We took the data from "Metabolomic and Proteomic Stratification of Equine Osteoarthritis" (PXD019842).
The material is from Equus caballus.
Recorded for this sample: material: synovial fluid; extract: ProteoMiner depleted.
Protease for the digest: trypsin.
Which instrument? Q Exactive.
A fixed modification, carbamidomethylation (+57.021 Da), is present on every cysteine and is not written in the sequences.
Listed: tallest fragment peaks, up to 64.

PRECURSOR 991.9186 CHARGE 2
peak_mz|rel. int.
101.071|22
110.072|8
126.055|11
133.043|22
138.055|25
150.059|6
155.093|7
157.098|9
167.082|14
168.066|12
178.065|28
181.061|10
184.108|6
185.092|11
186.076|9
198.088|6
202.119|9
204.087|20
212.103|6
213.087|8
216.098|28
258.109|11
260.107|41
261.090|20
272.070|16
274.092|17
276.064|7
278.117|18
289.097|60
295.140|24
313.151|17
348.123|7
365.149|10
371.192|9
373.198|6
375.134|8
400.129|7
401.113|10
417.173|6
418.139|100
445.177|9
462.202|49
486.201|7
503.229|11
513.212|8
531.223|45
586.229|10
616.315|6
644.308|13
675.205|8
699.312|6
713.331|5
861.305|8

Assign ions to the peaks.
- y1 +M, 150.059
- y2 +Q, 278.117
- y3 +S, 365.149
- y4 +P, 462.202
- b2 +CQ, 289.097
- b3 +E, 418.139
- b4 +I, 531.223
- b5 +L, 644.308
- y2-H2O, 260.107
- y2-NH3, 261.090
- y3-NH3, 348.123
- y4-NH3, 445.177
- b2-NH3, 272.070
- b3-H2O, 400.129
- b3-NH3, 401.113
- b4-H2O, 513.212
- b6-H2O, 713.331
- a1, 133.043
- a4, 503.229
- a5, 616.315
- PS-CO internal, 157.098
- PS-H2O internal, 167.082
- NP-CO internal, 184.108
- PS internal, 185.092
- TN-H2O internal, 198.088
- NP internal, 212.103
- TN internal, 216.098
- QE internal, 258.109
- DC internal, 276.064
- PSQ-H2O internal, 295.140
- PSQ internal, 313.151
- QEI internal, 371.192
- VDC internal, 375.134
- STNN internal, 417.173
- imm. Q, 101.071

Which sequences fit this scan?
{"CQEILSVDCSTNNPSQM": 0.99}